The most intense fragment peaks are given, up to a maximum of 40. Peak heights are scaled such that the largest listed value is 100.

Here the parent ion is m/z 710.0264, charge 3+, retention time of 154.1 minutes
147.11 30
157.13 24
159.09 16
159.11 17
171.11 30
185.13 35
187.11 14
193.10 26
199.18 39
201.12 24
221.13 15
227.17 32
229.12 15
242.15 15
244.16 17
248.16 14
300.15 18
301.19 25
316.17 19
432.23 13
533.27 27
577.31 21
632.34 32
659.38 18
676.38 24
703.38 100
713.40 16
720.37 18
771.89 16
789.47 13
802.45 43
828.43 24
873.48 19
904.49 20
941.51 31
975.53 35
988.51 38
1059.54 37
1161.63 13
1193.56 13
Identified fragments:
y1 147.11
imm(W) 159.09
a2 193.10
AIG internal 242.15
y2 248.16
ADL internal 300.15
y5 577.31
y6 676.38
y7 789.47
y8 904.49
y9 975.53
y11 1161.63
Suggested sequence: GYTSWAIGMSVADLVESITK
Probability: 90%
Modifications: none | Elemental formula: C95H150N22O31S | Theoretical neutral mass: 2127.0558 Da | Error: +0.7 ppm | Share of listed intensity explained: 25% | Backbone bonds with an ion: 8 of 19 | Protein match: L-lactate dehydrogenase (LDHA, A0A671XTK9) | Location: 271-290 | Taxon: Sparus aurata

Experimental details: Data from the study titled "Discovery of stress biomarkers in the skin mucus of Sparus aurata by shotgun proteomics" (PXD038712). The sample comes from Sparus aurata. Sample conditions: material: skin mucus; treatment: repeated net-handling. Digestion was done with trypsin. Instrument | Q Exactive.